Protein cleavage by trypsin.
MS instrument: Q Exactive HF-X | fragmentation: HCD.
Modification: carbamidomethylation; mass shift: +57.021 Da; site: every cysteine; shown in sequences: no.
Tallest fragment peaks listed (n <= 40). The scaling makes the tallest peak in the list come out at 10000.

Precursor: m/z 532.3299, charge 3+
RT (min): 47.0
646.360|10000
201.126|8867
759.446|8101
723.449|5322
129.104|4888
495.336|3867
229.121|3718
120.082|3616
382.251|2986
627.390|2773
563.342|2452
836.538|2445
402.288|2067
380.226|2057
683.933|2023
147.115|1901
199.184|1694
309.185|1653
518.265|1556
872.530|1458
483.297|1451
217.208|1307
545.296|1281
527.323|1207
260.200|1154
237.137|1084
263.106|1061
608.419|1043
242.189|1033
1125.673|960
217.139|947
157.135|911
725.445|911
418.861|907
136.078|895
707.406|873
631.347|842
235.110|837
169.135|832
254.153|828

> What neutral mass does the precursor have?
1593.968 Da [(m/z − 1.00728) × 3].

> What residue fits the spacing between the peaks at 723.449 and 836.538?
The separation is 113.089, consistent with leucine or isoleucine (L/I) at residue mass 113.084.

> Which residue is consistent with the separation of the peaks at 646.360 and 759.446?
The distance between the peaks is 113.086, which fits the residue mass of leucine or isoleucine (L/I), 113.084.

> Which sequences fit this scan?
DIIKGPVILDEVRK
Certainty: 95%

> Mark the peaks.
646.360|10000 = y5
201.126|8867 = a2
759.446|8101 = y6
723.449|5322 = b7
129.104|4888 = y1-H2O
495.336|3867 = unknown
229.121|3718 = b2
120.082|3616 = unknown
382.251|2986 = int KGPV
627.390|2773 = y11++
563.342|2452 = y10++
836.538|2445 = b8
402.288|2067 = y3
380.226|2057 = y6++
683.933|2023 = y12++
147.115|1901 = y1
199.184|1694 = unknown
309.185|1653 = unknown
518.265|1556 = unknown
872.530|1458 = y7
483.297|1451 = unknown
217.208|1307 = unknown
545.296|1281 = unknown
527.323|1207 = b5
260.200|1154 = unknown
237.137|1084 = unknown
263.106|1061 = unknown
608.419|1043 = unknown
242.189|1033 = int IK
1125.673|960 = y10
217.139|947 = unknown
157.135|911 = unknown
725.445|911 = unknown
418.861|907 = unknown
136.078|895 = unknown
707.406|873 = unknown
631.347|842 = unknown
235.110|837 = unknown
169.135|832 = unknown
254.153|828 = int GPV

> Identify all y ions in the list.
y1, y3, y5, y6, y7, y10, y11 and y12.

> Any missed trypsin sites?
After K4 and R13; 2 in total.

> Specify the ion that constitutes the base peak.
The peak at m/z 646.360 is assigned to y5, which represents the last 5 residues (DEVRK), charge 1+.

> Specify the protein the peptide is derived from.
Capsular polysaccharide biosynthesis protein CpsC (RAK27_08230, A0AAW9K8N9, Carnobacterium maltaromaticum), residues 80 to 93.